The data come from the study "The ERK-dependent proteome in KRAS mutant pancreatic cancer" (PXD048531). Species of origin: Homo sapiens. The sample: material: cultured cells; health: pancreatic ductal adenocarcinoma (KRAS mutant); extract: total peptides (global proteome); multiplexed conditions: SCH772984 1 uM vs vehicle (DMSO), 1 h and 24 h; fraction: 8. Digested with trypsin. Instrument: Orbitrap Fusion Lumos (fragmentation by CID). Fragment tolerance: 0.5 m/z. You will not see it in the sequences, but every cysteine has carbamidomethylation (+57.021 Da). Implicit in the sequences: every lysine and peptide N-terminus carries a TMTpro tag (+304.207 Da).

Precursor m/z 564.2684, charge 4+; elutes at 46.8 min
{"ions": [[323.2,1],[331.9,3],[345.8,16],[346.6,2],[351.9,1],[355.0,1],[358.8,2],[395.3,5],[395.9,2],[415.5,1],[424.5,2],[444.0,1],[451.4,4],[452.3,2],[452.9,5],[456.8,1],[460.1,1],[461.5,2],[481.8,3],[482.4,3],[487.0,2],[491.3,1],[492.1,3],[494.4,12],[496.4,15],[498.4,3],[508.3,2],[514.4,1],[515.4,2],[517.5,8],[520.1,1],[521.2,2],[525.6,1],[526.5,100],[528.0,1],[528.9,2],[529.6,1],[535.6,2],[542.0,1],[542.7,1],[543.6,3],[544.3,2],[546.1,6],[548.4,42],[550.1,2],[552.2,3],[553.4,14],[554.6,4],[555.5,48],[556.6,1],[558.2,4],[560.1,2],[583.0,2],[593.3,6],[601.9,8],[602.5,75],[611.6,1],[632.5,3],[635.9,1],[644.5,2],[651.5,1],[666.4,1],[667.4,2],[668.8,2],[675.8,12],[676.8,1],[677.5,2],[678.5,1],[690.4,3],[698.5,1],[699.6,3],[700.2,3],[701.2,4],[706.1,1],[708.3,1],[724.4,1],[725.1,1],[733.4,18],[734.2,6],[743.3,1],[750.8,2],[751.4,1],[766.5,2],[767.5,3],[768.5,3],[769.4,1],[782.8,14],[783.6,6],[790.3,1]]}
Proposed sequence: TFHVDSPDEREEWM(ox)R (firm, 99%)
Modifications: oxidation on M14 | Molecular formula: C91[13C]7H145N25[15N]2O32S | Calculated monoisotopic mass: 2253.0445 Da | Backbone bonds with an ion: 6 of 14 | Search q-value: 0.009 | Source protein: RAC-beta serine/threonine-protein kinase (AKT2, P31751) | Neutral mass: 2253.044 Da
Assigned peaks: y7++ 526.5 | y10++ +SPD 675.8 | y11++ +D 733.4 | y12++ +V 782.8 | b2 +TF 553.4 | b3 +H 690.4 | b3++ 345.8 | b6++ +VDS 496.4 | b8++ +PD 602.5 | y7-H2O++ 517.5